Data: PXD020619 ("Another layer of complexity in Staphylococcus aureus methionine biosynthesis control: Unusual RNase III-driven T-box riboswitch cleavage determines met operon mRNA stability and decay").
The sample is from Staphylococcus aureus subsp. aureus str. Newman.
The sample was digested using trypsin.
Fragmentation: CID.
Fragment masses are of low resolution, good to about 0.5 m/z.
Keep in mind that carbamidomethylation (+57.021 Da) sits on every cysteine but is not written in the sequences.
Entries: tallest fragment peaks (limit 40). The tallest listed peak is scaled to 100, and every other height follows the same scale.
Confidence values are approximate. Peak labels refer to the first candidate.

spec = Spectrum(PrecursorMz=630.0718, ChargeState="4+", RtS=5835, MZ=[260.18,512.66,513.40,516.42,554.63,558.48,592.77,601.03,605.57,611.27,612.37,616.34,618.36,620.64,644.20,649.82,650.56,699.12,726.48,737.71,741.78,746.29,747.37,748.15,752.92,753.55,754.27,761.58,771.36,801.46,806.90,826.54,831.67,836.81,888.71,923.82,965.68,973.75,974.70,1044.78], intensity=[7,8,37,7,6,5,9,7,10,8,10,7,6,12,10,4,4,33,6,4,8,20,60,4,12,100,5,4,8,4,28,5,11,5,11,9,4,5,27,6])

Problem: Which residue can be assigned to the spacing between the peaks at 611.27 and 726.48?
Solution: Peak-to-peak difference 115.21; matches aspartate (D), residue mass 115.03.

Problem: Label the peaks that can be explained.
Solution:
y5 611.27
y6 726.48
y8^2+ 513.40
y12^2+ 746.29
y14^2+ 831.67
y15^2+ 888.71
y15^3+ 592.77
y16^2+ 923.82
y17^2+ 974.70
y18^3+ 699.12
y19^3+ 753.55
y20^3+ 806.90
b2 260.18
y10-18^2+ 618.36
y17-18^2+ 965.68
y17-18^3+ 644.20

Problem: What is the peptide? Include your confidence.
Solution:
1) VCYFTANGITHIDYK[+8.0142]DTELLK[+8.0142]: confident

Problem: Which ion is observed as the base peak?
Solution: That peak, m/z 753.55, is y19^3+: the last 19 residues (YFTANGITHIDYKDTELLK), charge 3+.

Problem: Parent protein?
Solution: Small ribosomal subunit protein bS18 (rpsR, A6QE49), residues 15 to 35.

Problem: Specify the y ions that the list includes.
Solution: y5, y6, y8, y12, y14, y15, y16, y17, y18, y19 and y20.

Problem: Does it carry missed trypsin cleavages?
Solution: It has none.